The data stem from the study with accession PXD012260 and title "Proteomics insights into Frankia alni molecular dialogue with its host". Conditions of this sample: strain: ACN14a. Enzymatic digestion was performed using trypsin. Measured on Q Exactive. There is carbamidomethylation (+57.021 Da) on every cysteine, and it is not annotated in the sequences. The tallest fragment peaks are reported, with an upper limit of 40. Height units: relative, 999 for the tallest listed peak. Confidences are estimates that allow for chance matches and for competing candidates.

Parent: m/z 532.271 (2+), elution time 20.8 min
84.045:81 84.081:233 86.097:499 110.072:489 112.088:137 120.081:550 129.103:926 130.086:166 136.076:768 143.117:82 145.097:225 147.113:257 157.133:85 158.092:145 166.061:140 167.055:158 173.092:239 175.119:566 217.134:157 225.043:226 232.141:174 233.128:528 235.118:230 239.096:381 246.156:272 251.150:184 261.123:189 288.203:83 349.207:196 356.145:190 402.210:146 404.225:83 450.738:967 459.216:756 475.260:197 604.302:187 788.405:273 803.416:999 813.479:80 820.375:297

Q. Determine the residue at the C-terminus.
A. Lysine (K).

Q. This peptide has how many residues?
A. Peptide length = 9 residues.

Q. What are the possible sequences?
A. YPPEEVTTK
Assignment confidence: 98%

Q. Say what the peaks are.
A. {"803.416": "y7+", "450.738": "y8++", "129.103": "y1-H2O+", "136.076": "Y immonium", "233.128": "a2+", "147.113": "y1+", "84.081": "K-NH3 immonium", "349.207": "y3+", "356.145": "int. PEE", "261.123": "b2+", "130.086": "y1-NH3+", "402.210": "y7++", "84.045": "E-H2O immonium"}